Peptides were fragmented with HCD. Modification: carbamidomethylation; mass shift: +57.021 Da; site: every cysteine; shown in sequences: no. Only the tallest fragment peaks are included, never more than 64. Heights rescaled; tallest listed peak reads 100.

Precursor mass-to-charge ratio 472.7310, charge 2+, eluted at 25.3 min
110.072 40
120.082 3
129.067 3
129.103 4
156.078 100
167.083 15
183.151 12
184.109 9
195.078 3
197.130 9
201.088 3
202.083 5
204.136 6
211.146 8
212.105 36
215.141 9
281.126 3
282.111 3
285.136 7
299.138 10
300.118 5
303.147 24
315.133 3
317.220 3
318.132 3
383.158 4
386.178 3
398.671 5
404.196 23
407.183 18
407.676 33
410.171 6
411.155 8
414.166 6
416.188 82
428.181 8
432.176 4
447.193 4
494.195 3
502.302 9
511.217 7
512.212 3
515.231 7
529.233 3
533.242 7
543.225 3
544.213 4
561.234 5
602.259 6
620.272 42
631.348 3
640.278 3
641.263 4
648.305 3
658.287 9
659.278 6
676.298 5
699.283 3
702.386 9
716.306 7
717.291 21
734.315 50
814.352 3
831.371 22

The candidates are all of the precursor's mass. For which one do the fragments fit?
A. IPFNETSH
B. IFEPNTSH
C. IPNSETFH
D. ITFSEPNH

C: IPNSETFH.

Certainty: 0.99
Assigned peaks:
y1	156.08
y2	303.15
y3	404.20
y4	533.24
y5	620.27
y6	734.32
y7	831.37
y7++	416.19
b2	211.15
y2-H2O	285.14
y4-H2O	515.23
y5-H2O	602.26
y6-H2O	716.31
y6-NH3	717.29
y7-H2O++	407.18
y7-NH3++	407.68
a2	183.15
internal-PN-CO	184.11
internal-NS	202.08
internal-PN	212.11
internal-PNS-H2O	281.13
internal-PNS	299.14
internal-SET	318.13
internal-PNSE	428.18
internal-NSET	432.18
internal-PNSET	529.23
internal-PNSETF	676.30
immonium H	110.07
immonium F	120.08